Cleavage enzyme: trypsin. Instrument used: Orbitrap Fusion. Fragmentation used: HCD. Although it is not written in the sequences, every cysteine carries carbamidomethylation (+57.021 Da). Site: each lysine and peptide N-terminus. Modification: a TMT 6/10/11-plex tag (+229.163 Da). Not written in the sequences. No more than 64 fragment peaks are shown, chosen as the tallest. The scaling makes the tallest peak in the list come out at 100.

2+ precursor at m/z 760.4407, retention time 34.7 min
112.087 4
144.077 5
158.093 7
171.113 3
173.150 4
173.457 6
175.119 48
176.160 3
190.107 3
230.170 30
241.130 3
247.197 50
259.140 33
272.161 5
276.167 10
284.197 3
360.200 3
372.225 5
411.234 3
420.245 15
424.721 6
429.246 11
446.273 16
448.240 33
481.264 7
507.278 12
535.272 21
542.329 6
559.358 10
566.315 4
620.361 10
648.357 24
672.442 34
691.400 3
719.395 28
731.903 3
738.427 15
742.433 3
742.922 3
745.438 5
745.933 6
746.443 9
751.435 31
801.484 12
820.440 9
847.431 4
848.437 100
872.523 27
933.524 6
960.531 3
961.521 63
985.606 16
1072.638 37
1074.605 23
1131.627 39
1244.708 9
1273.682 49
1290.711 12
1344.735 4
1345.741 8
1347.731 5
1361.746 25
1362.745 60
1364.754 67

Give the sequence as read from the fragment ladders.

Precursor (2+) at m/z 760.4407: neutral mass 1518.867 Da.

Reading from the C-terminal end, the y series starts at water plus a proton (19.018):
y1 175.119: +156.101 = R
y2 276.167: +101.048 = T
y4 446.273: +170.106 = a gap consistent with A + V, or G + L/I
y5 559.358: +113.085 = L/I
y6 672.442: +113.084 = L/I
y7 801.484: +129.042 = E
y8 872.523: +71.039 = A
y9 985.606: +113.083 = L/I
y10 1072.638: +87.032 = S
Beyond the last y ion, up to the whole peptide (MH+): 447.24 = a gap consistent with A + M(+15.99), or M + S, after taking off the terminal +229.16

Reading the b ions from the N-terminus, with a proton (1.007) as the start:
b ion 448.240: +447.233 = a gap consistent with A + M(+15.99), or M + S, after taking off the terminal +229.16
b ion 535.272: +87.032 = S
b ion 648.357: +113.085 = L/I
b ion 719.395: +71.038 = A
b ion 848.437: +129.042 = E
b ion 961.521: +113.084 = L/I
b ion 1074.605: +113.084 = L/I
b ion 1131.627: +57.022 = G
b ion 1244.708: +113.081 = L/I
Spacing between the final b ion and MH+ minus water: 257.16 = a gap consistent with R + T

These singly charged ions give only part of the sequence: <447.233>SLAELLGLTR. Mass does not tell L from I, so L stands for either.

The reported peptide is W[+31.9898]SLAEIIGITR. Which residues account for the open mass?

Gap 447.233 -> [+229.1629]-W[+31.9898] (447.232)
Whole peptide: calculated 1518.861 Da, measured 1518.867.

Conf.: very likely
Marked peaks:
112.087,Imm-R-17
158.093,y1-17
171.113,int. IG
175.119,y1
230.170,cleaved tag
259.140,y2-17
272.161,int. SLA
276.167,y2
284.197,int. IIG
372.225,y3-17
420.245,a1
429.246,y4-17
446.273,y4
448.240,b1
507.278,a2
535.272,b2
542.329,y5-17
559.358,y5
620.361,a3
648.357,b3
672.442,y6
691.400,a4
719.395,b4
751.435,p-18^2+
801.484,y7
820.440,a5
848.437,b5
872.523,y8
933.524,a6
961.521,b6
985.606,y9
1072.638,y10
1074.605,b7
1131.627,b8
1244.708,b9